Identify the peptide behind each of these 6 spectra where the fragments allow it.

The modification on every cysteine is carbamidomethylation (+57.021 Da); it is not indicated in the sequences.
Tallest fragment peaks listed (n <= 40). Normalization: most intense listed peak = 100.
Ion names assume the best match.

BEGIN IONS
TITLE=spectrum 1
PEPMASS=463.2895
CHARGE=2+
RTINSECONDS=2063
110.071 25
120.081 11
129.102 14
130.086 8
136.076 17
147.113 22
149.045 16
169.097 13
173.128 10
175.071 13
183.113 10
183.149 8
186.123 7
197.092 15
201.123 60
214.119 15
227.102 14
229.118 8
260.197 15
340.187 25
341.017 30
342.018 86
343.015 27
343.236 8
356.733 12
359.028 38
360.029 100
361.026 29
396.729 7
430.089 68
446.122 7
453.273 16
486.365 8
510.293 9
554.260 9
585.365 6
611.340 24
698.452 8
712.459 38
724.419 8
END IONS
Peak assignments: 129.102 (y1-H2O), 130.086 (y1-NH3), 147.113 (y1), 186.123 (a2), 197.092 (b2-NH3), 214.119 (b2), 260.197 (y2), 356.733 (y6++), 486.365 (y4), 712.459 (y6)
Best candidate: VNPEILLK, near certain, 99%

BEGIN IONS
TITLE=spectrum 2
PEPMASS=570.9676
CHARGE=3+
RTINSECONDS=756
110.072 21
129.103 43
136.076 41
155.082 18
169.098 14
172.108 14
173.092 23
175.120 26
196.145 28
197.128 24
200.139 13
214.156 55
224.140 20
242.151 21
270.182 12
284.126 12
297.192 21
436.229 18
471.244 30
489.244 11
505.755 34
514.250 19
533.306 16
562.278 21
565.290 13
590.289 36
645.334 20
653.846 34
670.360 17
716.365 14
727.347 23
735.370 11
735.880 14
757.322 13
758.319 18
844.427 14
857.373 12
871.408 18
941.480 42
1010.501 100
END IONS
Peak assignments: 110.072 (imm H), 136.076 (imm Y), 169.098 (internal-PA), 175.120 (y1), 200.139 (internal-AK), 214.156 (a2), 224.140 (b2-H2O), 242.151 (b2), 297.192 (internal-PAK), 489.244 (y4), 505.755 (y9++), 565.290 (precursor-NH3+++), 590.289 (y5), 645.334 (y12-NH3++), 653.846 (y12++), 727.347 (y6), 735.370 (y13++), 1010.501 (y9)
Best candidate: QIYPAKPSVHTEANR, near certain, 99%

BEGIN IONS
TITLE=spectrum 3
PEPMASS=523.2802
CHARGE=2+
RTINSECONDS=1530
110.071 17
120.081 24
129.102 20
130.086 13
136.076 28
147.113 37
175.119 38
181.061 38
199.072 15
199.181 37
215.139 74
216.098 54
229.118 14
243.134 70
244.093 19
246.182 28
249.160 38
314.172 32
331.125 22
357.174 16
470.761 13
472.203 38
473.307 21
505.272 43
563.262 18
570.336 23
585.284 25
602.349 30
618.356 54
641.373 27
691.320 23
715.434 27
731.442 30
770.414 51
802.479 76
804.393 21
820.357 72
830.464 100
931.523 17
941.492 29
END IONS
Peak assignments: 129.102 (y1-H2O), 130.086 (y1-NH3), 147.113 (y1), 199.072 (b2-NH3), 216.098 (b2), 246.182 (y2), 331.125 (b3), 470.761 (y8-H2O++), 472.203 (internal-DLEN), 473.307 (y4), 602.349 (y5), 715.434 (y6), 830.464 (y7), 941.492 (y8-NH3)
Best candidate: SQDLENIVK, near certain, 99%

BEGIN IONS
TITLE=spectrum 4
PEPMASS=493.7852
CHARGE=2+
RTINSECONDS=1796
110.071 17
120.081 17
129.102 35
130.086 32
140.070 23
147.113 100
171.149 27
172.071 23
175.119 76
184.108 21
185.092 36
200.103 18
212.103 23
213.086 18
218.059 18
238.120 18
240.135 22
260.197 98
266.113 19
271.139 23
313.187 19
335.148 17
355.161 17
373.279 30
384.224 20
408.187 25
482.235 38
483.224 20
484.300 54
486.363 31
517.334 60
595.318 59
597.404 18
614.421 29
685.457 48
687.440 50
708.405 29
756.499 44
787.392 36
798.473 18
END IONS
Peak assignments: 129.102 (y1-H2O), 130.086 (y1-NH3), 147.113 (y1), 172.071 (b2), 260.197 (y2), 373.279 (y3), 517.334 (y5), 687.440 (y7), 798.473 (y8-NH3)
Best candidate: GNQGLGSLIK, near certain, 99%
Probably co-isolated: QTAAQLILK [z=2] - 486.363 (y4), 614.421 (y5), 685.457 (y6), 756.499 (y7)

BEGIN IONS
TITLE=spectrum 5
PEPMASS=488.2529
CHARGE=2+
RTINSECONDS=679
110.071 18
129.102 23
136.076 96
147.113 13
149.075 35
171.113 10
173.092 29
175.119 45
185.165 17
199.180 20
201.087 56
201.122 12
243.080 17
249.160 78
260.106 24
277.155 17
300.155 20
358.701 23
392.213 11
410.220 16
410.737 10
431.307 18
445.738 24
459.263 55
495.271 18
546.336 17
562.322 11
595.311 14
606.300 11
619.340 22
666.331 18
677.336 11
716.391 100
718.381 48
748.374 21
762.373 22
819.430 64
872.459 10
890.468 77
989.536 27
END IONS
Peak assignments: 129.102 (y1-H2O), 147.113 (y1), 201.122 (y2-NH3), 243.080 (b2-NH3), 260.106 (b2), 358.701 (y8++), 392.213 (y4), 562.322 (y6), 619.340 (y7), 716.391 (y8)
Best candidate: MQPGGLSSAK, near certain, 99%

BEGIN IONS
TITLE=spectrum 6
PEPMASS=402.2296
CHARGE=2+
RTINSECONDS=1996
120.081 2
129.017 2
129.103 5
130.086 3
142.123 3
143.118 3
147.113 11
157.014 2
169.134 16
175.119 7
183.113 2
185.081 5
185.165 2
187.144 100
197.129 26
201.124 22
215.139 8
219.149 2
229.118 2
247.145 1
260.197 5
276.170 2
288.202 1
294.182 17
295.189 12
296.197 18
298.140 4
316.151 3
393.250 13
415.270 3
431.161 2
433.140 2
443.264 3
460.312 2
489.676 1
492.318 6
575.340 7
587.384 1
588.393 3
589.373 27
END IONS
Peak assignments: 129.103 (y1-H2O), 130.086 (y1-NH3), 147.113 (y1), 201.124 (a2), 229.118 (b2), 260.197 (y2), 316.151 (a3), 460.312 (y4), 575.340 (y5)
Best candidate: DLDSIIK, toss-up, 45%; or DLDSLIK, toss-up, 45%
Mass alone cannot separate the I and L versions.

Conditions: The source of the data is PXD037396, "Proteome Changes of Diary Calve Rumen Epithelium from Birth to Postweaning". Sample species: Bos taurus. Enzyme: trypsin. Acquired on Q Exactive HF with HCD.